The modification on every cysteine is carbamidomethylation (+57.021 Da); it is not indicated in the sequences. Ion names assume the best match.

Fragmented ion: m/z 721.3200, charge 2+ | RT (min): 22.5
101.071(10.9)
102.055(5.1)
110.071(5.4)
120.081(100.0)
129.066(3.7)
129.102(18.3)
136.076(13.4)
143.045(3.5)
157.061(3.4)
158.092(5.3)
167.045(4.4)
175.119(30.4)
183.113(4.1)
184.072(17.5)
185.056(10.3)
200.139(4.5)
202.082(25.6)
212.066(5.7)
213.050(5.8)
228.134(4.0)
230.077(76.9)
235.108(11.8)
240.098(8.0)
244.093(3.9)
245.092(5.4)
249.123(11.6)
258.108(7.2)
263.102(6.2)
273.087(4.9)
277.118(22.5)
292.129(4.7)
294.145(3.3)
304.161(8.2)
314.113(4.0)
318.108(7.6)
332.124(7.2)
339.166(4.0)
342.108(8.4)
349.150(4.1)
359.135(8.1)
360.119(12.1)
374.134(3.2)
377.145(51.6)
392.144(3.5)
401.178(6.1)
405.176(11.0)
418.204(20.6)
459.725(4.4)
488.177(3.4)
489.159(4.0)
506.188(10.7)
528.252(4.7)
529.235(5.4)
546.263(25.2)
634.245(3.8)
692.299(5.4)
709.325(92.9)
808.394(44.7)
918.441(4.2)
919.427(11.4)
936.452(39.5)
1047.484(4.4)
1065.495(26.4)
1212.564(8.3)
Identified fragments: 120.08 = Imm-F | 709.33 = y5 | 230.08 = b2 | 377.15 = b3 | 808.39 = y6 | 936.45 = y7 | 175.12 = y1 | 1065.50 = y8 | 202.08 = a2 | 546.26 = y4 | 277.12 = internal-FE | 418.20 = y3 | 136.08 = Imm-Y | 360.12 = b3-NH3 | 235.11 = internal-DF-CO | 249.12 = internal-FE-CO | 919.43 = y7-NH3 | 405.18 = internal-FEQ | 101.07 = Imm-Q | 506.19 = b4 | 1212.56 = y9 | 304.16 = y2 | 359.14 = b3-H2O | 240.10 = internal-EQ-H2O | 258.11 = internal-EQ | 263.10 = internal-DF | 401.18 = y3-NH3 | 213.05 = b2-NH3 | 212.07 = b2-H2O | 529.24 = y4-NH3 | 692.30 = y5-NH3 | 158.09 = y1-NH3 | 102.06 = Imm-E | 292.13 = internal-YQ | 528.25 = y4-H2O | 200.14 = internal-QV-CO | 1047.48 = y8-H2O | 459.73 = y7-H2O++ | 918.44 = y7-H2O | 349.15 = a3 | 489.16 = b4-NH3 | 228.13 = internal-QV | 244.09 = internal-NE | 634.25 = b5 | 392.14 = internal-DFE | 488.18 = b4-H2O | 374.13 = internal-DFE-H2O
Sequence: NDFEQVYQNER (0.99)
Mods: none
Theoretical neutral mass: 1440.6270 Da
Precursor mass error: -1.1 ppm
Cleavages seen: 9 of 10
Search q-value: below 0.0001
Source protein: Periplasmic chaperone PpiD (VSAL_I0823, B6EHK8)
Protein positions: 53-63
Neutral mass: 1440.625 Da

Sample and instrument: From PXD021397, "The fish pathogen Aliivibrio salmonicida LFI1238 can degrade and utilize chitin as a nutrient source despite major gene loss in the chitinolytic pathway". The specimen is from Aliivibrio salmonicida LFI1238. Conditions of this sample: strain: LFI1238; medium: minimal medium with 1% beta-chitin as sole carbon source; time: mid-exponential phase. Cleavage enzyme: trypsin. Instrument: Q Exactive (fragmentation by HCD).